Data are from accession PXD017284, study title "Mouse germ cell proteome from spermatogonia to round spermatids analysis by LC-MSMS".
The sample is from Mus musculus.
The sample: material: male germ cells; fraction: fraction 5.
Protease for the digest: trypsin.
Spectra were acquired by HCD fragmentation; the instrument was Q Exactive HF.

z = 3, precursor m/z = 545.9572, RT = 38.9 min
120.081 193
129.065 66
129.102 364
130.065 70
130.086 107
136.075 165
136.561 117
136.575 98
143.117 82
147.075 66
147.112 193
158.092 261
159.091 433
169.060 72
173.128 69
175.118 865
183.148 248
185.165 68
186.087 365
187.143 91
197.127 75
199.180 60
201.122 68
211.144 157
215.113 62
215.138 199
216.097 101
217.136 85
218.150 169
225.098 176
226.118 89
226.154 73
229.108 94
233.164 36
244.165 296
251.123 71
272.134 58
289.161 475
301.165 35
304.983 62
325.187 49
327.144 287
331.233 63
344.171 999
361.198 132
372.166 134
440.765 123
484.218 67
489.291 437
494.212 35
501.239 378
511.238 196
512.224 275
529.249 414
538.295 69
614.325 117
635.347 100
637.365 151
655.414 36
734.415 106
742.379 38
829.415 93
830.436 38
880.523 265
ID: SHKPLMLSQLPDNR (confidence 0.99)
Molecular formula: C70H118N22O21S; Monoisotopic mass: 1634.8563 Da; Mass error: -4.0 ppm; Backbone bonds with an ion: 7 of 13; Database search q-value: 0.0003; From protein: Ras-related protein Rab-33B (Rab33b, O35963); Observed mass: 1634.850 Da
Labelled peaks: {"y1-NH3": 158.092, "y1": 175.118, "b2": 225.098, "y4 2+": 251.123, "y2-NH3": 272.134, "y2": 289.161, "y4-NH3": 484.218, "y4": 501.239, "y5": 614.325, "y6": 742.379, "y7": 829.415}